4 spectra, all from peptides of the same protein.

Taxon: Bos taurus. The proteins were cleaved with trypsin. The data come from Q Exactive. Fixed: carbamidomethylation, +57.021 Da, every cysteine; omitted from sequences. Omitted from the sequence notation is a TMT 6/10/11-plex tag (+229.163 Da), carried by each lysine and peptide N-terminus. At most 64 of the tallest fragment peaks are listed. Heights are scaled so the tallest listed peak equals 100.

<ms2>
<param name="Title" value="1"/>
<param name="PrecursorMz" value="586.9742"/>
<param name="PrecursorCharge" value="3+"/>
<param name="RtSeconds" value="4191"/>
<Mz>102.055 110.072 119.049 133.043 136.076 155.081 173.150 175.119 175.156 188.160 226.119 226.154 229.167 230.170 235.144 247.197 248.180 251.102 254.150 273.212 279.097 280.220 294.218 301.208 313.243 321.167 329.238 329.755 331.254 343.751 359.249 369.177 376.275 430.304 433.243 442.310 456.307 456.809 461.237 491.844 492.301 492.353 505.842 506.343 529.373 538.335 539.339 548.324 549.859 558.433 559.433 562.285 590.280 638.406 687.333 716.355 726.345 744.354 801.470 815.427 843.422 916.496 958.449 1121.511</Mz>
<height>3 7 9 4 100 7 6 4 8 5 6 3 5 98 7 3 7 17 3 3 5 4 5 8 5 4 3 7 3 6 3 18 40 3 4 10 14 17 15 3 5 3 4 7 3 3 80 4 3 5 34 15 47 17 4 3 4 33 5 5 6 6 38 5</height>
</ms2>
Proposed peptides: {"ACEPGVDYVYK": "99%"}
Assigned peaks: y1+ = 376.28 | y2+ = 539.34 | y3+ = 638.41 | y4+ = 801.47 | y5+ = 916.50 | b1+ = 301.21 | b2+ = 461.24 | b3+ = 590.28 | b4+ = 687.33 | b5+ = 744.35 | b6+ = 843.42 | b7+ = 958.45 | b8+ = 1121.51 | y1-NH3+ = 359.25 | b5-H2O+ = 726.35 | a1+ = 273.21 | a2+ = 433.24 | a3+ = 562.29 | a5+ = 716.36 | a6+ = 815.43 | PG internal = 155.08 | DY-CO internal = 251.10 | PGV internal = 254.15 | DY internal = 279.10 | PGVD internal = 369.18 | immonium E = 102.06 | immonium C(cam) = 133.04 | immonium Y = 136.08 | cleaved tag = 230.17

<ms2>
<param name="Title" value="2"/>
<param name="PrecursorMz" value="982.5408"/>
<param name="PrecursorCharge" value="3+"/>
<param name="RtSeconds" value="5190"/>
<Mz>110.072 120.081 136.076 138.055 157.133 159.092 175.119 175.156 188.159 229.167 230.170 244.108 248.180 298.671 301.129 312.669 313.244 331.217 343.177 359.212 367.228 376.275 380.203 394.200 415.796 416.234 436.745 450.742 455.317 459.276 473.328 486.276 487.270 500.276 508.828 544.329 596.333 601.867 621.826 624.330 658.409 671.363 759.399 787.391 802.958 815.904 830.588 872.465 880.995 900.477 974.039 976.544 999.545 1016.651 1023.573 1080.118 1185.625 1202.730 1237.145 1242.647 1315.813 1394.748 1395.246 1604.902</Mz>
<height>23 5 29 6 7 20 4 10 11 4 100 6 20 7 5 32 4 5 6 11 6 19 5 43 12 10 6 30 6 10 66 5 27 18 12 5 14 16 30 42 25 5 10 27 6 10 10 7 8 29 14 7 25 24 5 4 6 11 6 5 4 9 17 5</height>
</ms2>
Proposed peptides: {"EGAHYLVWGVSSDLWGEKPK": "99%"}
Assigned peaks: y1+ = 376.28 | y2+ = 473.33 | y3+ = 830.59 | y3++ = 415.80 | y5+ = 1016.65 | y5++ = 508.83 | y6+ = 1202.73 | y6++ = 601.87 | y7+ = 1315.81 | y7++ = 658.41 | y10+ = 1604.90 | y10++ = 802.96 | y12++ = 881.00 | y13++ = 974.04 | y14++ = 1023.57 | y15++ = 1080.12 | b1+ = 359.21 | b2+ = 416.23 | b3+ = 487.27 | b4+ = 624.33 | b4++ = 312.67 | b5+ = 787.39 | b5++ = 394.20 | b6+ = 900.48 | b6++ = 450.74 | b7+ = 999.55 | b7++ = 500.28 | b8+ = 1185.63 | b9+ = 1242.65 | b9++ = 621.83 | b10++ = 671.36 | b13++ = 815.90 | b18++ = 1237.15 | y2-H2O+ = 455.32 | a1+ = 331.22 | a3+ = 459.28 | a4+ = 596.33 | a5+ = 759.40 | prec-H2O+++ = 976.54 | WG internal = 244.11 | HY internal = 301.13 | VWG internal = 343.18 | GEK internal = 544.33 | immonium H = 110.07 | immonium Y = 136.08 | immonium W = 159.09 | cleaved tag = 230.17

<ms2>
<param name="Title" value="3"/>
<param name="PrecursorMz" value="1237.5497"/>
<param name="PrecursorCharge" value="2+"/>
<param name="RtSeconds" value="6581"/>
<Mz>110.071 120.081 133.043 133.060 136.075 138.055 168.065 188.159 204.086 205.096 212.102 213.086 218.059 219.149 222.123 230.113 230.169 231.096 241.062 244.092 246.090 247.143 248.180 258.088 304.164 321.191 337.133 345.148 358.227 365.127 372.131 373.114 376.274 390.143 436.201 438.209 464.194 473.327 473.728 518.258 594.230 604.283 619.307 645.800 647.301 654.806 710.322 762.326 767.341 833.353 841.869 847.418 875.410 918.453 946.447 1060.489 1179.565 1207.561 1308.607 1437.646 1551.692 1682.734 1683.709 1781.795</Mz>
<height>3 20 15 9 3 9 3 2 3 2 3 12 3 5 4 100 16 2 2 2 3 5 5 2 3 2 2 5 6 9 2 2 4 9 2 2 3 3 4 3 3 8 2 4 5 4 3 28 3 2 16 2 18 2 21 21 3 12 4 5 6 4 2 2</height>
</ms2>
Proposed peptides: {"QCEDLANFTENMVVFGCPN": "99%"}
Assigned peaks: y1+ = 133.06 | y2+ = 230.11 | y3+ = 390.14 | y5+ = 594.23 | b1+ = 358.23 | b2+ = 518.26 | b3+ = 647.30 | b4+ = 762.33 | b5+ = 875.41 | b6+ = 946.45 | b7+ = 1060.49 | b8+ = 1207.56 | b9+ = 1308.61 | b10+ = 1437.65 | b11+ = 1551.69 | b12+ = 1682.73 | b13+ = 1781.80 | y2-H2O+ = 212.10 | y2-NH3+ = 213.09 | y3-H2O+ = 372.13 | y3-NH3+ = 373.11 | a3+ = 619.31 | a5+ = 847.42 | a6+ = 918.45 | a8+ = 1179.57 | FG internal = 205.10 | GC internal = 218.06 | VF-CO internal = 219.15 | TE internal = 231.10 | EN internal = 244.09 | NM internal = 246.09 | VF internal = 247.14 | CP internal = 258.09 | VFG internal = 304.16 | FGC internal = 365.13 | VFGC internal = 464.19 | immonium F = 120.08 | immonium C(cam) = 133.04 | cleaved tag = 230.17

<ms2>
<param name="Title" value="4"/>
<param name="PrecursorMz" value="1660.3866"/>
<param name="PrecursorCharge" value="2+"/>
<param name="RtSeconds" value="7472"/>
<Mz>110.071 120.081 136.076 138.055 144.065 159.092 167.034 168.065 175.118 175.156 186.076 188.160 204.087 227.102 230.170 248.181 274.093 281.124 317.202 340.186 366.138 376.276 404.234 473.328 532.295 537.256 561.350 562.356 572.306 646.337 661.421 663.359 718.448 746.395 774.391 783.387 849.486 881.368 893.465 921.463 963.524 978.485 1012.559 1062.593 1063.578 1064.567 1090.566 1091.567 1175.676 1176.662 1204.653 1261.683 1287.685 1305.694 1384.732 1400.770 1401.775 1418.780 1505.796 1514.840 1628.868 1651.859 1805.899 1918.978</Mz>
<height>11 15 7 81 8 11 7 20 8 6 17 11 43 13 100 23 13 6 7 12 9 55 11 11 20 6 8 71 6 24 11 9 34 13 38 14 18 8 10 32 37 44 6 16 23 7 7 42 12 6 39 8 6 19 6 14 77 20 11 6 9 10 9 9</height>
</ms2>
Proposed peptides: {"SSQNQFGILTLSWNIPELVNMGVWK": "90%"}
Assigned peaks: y1+ = 376.28 | y2+ = 562.36 | y3+ = 661.42 | y4+ = 718.45 | y5+ = 849.49 | y6+ = 963.52 | y7+ = 1062.59 | y8+ = 1175.68 | y10+ = 1401.78 | y11+ = 1514.84 | b1+ = 317.20 | b2+ = 404.23 | b3+ = 532.30 | b4+ = 646.34 | b5+ = 774.39 | b6+ = 921.46 | b7+ = 978.49 | b8+ = 1091.57 | b9+ = 1204.65 | b10+ = 1305.69 | b11+ = 1418.78 | b12+ = 1505.80 | y10-NH3+ = 1384.73 | b10-H2O+ = 1287.69 | b11-H2O+ = 1400.77 | a5+ = 746.40 | a6+ = 893.47 | a8+ = 1063.58 | a9+ = 1176.66 | prec-NH3++ = 1651.86 | PE internal = 227.10 | IPE internal = 340.19 | immonium F = 120.08 | immonium W = 159.09 | cleaved tag = 230.17

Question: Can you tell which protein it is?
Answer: Complement C3 (C3, Q2UVX4).